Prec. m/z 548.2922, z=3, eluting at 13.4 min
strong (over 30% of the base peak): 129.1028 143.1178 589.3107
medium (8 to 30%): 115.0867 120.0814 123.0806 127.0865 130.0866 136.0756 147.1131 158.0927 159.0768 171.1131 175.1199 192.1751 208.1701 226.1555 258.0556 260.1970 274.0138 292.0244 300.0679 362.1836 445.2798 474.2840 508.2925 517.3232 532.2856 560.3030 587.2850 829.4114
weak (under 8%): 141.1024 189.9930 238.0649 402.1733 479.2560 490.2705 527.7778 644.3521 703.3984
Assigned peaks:
mz,ion
147.1131,y1
260.1970,y2
445.2798,y4
560.3030,y5
829.4114,y8
479.2560,y9++
527.7778,y10++
171.1131,b2
474.2840,b4
589.3107,b5
129.1028,y1-H2O
130.0866,y1-NH3
143.1178,a2
226.1555,int PK
120.0814,F immonium
Match: AVFRDPKGPDDGQLK
Certainty: almost certain, 99%
PTMs: none | Molecular formula: C72H115N21O23 | Calculated monoisotopic mass: 1641.8475 Da | Explained intensity: 57% | Backbone bonds with an ion: 9 of 14 | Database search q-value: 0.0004 | Source protein: Sulfatase-modifying factor enzyme-like domain-containing protein (NITMOv2_3647, A0A0K2GGS3) | Organism: Nitrospira moscoviensis | Measured neutral mass: 1641.855 Da | Residues the ladder does not order: A1-V2, F3-R4, G8-D10, G12-Q13

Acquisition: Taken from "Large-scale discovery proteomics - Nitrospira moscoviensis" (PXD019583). The sample is from Nitrospira moscoviensis. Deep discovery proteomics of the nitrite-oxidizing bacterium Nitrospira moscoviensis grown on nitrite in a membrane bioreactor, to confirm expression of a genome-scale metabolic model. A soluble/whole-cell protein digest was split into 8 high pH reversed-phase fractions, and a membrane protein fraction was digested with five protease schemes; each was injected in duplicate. Recorded for this sample: strain: M-1; genome: NZ_CP011801.1; material: cells; medium: NOB mineral salts medium with nitrite; setting: membrane bioreactor, steady state; extract: membrane protein fraction (DDM solubilised). Proteins were proteolysed with trypsin. The peptides were measured on Q Exactive.